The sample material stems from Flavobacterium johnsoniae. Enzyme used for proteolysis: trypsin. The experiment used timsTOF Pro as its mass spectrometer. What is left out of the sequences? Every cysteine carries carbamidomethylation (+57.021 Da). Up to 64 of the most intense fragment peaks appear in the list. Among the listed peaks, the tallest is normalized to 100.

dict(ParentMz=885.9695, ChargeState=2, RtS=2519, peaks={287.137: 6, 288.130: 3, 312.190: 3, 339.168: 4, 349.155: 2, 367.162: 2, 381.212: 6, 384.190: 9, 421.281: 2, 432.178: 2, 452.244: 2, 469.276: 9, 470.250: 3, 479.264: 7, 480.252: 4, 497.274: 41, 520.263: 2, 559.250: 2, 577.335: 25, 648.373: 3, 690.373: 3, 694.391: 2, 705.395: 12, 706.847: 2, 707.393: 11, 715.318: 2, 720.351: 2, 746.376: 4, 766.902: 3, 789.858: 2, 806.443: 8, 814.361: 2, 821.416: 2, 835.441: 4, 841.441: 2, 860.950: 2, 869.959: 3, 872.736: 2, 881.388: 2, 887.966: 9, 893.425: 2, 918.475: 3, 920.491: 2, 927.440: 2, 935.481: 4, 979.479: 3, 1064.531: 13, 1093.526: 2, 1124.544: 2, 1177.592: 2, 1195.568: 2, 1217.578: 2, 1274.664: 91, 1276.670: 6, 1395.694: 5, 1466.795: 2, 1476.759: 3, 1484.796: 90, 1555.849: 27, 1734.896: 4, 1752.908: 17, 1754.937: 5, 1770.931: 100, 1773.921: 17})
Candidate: TNAPLPLEETGAPVSFK, 99%
Modified residues: none; Precursor error: +2.5 ppm; Matched intensity: 77%; Backbone bonds with an ion: 13 of 16; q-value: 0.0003; Measured neutral mass: 1769.924 Da; Cleavage: one end was not made by the enzyme
Peak assignments: b3 = 287.14, b4-NH3 = 367.16, y3 = 381.21, b4 = 384.19, internal-PLPL = 421.28, a5 = 469.28, b5-H2O = 479.26, b5-NH3 = 480.25, b5 = 497.27, y5 = 577.34, y6 = 648.37, b7-NH3 = 690.37, y7 = 705.40, y8 = 806.44, y16 2+ = 835.44, y9-NH3 = 918.48, y9 = 935.48, y10 = 1064.53, y11 = 1177.59, y12 = 1274.66, y14-H2O = 1466.80, y14 = 1484.80, y15 = 1555.85, parent = 1770.93